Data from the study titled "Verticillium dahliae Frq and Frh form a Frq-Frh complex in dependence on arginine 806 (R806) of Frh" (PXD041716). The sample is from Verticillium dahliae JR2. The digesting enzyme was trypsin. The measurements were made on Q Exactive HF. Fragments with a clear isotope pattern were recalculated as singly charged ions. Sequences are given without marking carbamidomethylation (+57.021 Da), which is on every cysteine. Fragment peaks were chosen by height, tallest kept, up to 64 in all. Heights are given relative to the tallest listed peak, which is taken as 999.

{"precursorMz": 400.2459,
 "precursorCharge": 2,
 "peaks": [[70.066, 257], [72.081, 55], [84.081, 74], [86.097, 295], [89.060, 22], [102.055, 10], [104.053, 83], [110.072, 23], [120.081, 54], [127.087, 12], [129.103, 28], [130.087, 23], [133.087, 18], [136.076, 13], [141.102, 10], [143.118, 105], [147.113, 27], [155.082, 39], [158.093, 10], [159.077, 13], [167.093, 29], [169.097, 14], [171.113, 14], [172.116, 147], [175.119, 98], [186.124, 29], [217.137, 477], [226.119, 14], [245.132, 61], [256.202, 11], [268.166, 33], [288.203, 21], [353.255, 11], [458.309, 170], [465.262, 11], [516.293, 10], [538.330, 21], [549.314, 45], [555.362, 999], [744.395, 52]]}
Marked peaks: y1 +R at 175.119, y2 +L at 288.203, y4 +GL at 458.309, y5 +P at 555.362, b2 +ML at 245.132, y1-NH3 at 158.093, y5-NH3 at 538.330, a2 at 217.137, int. PG-CO at 127.087, int. GL-CO at 143.118, int. PG at 155.082, int. GL at 171.113, int. LPG at 268.166, imm P at 70.066, imm L/I at 86.097, imm M at 104.053
Rank 1: MLPGLLR
Posterior probability: 45%
Could also be: MIPGLLR, 45%
Leucine and isoleucine cannot be told apart here.
Measured neutral mass: 798.477 Da